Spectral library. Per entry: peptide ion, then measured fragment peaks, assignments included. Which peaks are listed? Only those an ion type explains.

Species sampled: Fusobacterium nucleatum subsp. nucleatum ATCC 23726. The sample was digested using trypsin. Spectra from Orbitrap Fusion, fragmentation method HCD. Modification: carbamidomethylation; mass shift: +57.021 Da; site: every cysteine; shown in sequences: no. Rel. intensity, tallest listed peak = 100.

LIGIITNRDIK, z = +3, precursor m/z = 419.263
129.102	54	y1-H2O
130.086	37	y1-NH3
143.118	96	IG-CO internal
147.113	62	y1
171.113	25	IG internal
187.144	5	IT-CO internal
197.129	6	IT-H2O internal
199.181	100	a2
215.139	7	IT internal
227.176	11	b2
242.187	6	y2-H2O
260.197	43	y2
284.197	11	b3
372.200	7	TNR internal
375.225	6	y3
430.254	5	y7^2
485.283	5	ITNR internal
487.227	20	TNRD internal
628.343	8	y5-NH3
645.369	18	y5
728.406	10	y6-H2O
729.393	17	y6-NH3
746.417	86	y6
841.491	8	y7-H2O
842.476	13	y7-NH3
859.500	61	y7
1029.606	11	y9
Reliability: 99%

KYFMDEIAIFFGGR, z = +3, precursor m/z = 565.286
157.133	11	IA-CO internal
158.092	15	y1-NH3
175.119	13	y1
185.128	8	IA internal
205.098	5	FG internal
215.114	6	y2-NH3
233.165	9	IF-CO internal
245.077	6	DE internal
261.160	7	IF internal
264.170	4	a2
267.149	15	FF-CO internal
272.136	14	y3-NH3
283.144	4	YF-CO internal
289.162	38	y3
295.144	4	FF internal
311.140	7	YF internal
352.168	5	FFG internal
376.117	6	MDE internal
394.146	4	FMD internal
419.204	11	y4-NH3
436.231	75	y4
439.236	4	b3
523.186	10	FMDE internal
570.275	7	b4
583.300	100	y5
667.292	5	b5-H2O
685.302	11	b5
696.385	43	y6
767.421	30	y7
786.348	7	a6
814.347	37	b6
899.434	8	a7
927.430	17	b7
970.471	4	a8
980.452	4	b8-H2O
998.466	18	b8
Reliability: 99%

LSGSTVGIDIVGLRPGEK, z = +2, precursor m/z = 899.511
147.113	6	y1
173.128	9	a2
201.123	14	b2
240.134	11	b3-H2O
258.145	8	b3
284.125	4	PGE internal
286.140	5	GID internal
327.167	9	b4-H2O
345.177	6	b4
385.209	6	VGID internal
399.224	5	GIDI internal
428.214	10	b5-H2O
430.230	19	y4
527.283	6	b6-H2O
584.304	5	b7-H2O
586.331	9	y5
627.366	4	y12^2
699.416	4	y6
756.438	36	y7
830.430	4	b9
855.507	34	y8
968.591	35	y9
1066.591	4	y10-NH3
1083.618	56	y10
1196.702	18	y11
1236.706	6	y12-NH3
1253.724	100	y12
1352.792	22	y13
1453.840	8	y14
1597.888	4	y16
Reliability: 99%

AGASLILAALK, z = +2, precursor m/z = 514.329
101.071	19	a2
129.066	93	b2
129.102	30	y1-H2O
130.086	16	y1-NH3
147.113	50	y1
198.088	16	GAS-H2O internal
200.103	40	b3
216.098	17	GAS internal
256.166	44	LAA internal
260.198	39	y2
269.125	27	b4-H2O
287.136	15	b4
298.213	32	ILA internal
314.208	19	y3-NH3
329.183	10	GASL internal
331.235	42	y3
369.250	55	ILAA internal
382.209	13	b5-H2O
385.245	10	y4-NH3
402.272	62	y4
411.297	10	LILA internal
427.292	10	SLIL internal
498.330	12	y5-NH3
628.441	100	y6
741.525	41	y7
828.557	44	y8
956.615	13	y10
Reliability: 99%

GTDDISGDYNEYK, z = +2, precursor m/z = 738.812
129.102	45	y1-H2O
130.086	16	y1-NH3
131.082	27	a2
136.076	30	Y immonium
141.066	33	b2-H2O
147.113	39	y1
159.077	44	b2
201.124	33	IS internal
217.082	11	TD internal
229.119	8	DI internal
231.062	16	DD internal
244.093	17	NE internal
256.093	43	b3-H2O
260.088	13	SGD internal
274.104	22	b3
278.115	10	YN internal
293.114	10	EY internal
298.140	12	DIS-H2O internal
310.177	40	y2
316.151	8	DIS internal
332.110	19	TDD internal
371.121	33	b4-H2O
389.132	62	b4
407.157	20	YNE internal
421.209	25	y3-H2O
439.220	15	y3
484.205	10	b5-H2O
536.237	12	y4-NH3
553.262	21	y4
716.327	39	y5
888.376	37	y7
958.386	9	y8-NH3
975.407	100	y8
1088.492	15	y9
Reliability: 99%